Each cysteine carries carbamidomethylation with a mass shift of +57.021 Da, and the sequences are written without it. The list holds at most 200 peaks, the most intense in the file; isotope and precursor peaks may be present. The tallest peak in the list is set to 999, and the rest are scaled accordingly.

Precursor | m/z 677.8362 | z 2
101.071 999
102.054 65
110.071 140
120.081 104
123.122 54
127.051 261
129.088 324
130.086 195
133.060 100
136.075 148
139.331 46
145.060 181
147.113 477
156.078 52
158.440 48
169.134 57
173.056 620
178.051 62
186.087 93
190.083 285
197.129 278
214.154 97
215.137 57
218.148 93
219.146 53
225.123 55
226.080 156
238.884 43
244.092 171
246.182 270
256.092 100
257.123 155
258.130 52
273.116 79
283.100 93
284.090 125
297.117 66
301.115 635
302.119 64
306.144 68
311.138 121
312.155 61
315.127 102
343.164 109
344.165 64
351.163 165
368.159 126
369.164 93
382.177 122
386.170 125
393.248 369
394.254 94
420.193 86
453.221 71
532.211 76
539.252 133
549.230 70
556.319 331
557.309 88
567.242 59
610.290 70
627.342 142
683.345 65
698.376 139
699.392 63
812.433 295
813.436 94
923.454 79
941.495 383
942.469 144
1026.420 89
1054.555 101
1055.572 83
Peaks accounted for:
mz,ion
101.071,immonium Q
301.115,b3
173.056,b2
147.113,y1
393.248,y3
556.319,y4
812.433,y7
246.182,y2
130.086,y1-17
145.060,a2
244.092,internal DQ
257.123,internal NAA
136.075,immonium Y
627.342,y5
698.376,y6
284.090,b3-17
386.170,internal ENAA
382.177,internal AYF
311.138,internal YF
120.081,immonium F
1054.555,y9
394.254,y3+i
813.436,y7+i
283.100,b3-18
186.087,internal NA
273.116,a3
923.454,y8-18
306.144,internal AAY
102.054,immonium E
302.119,b3+i
258.130,internal NAA+i
Best candidate: GDQIENAAYFVK (prob. 0.50) / GDQLENAAYFVK (prob. 0.50)
Mass alone cannot separate the I and L versions.
Measured neutral mass: 1353.658 Da

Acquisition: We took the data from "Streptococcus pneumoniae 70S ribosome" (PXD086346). This one is from Streptococcus pneumoniae TIGR4. Sample conditions: strain: TIGR4; material: purified 70S ribosome; genotype: wild type; extract: in-gel trypsin digest, three gel slices. The sample was digested using trypsin. MS used: Q Exactive HF.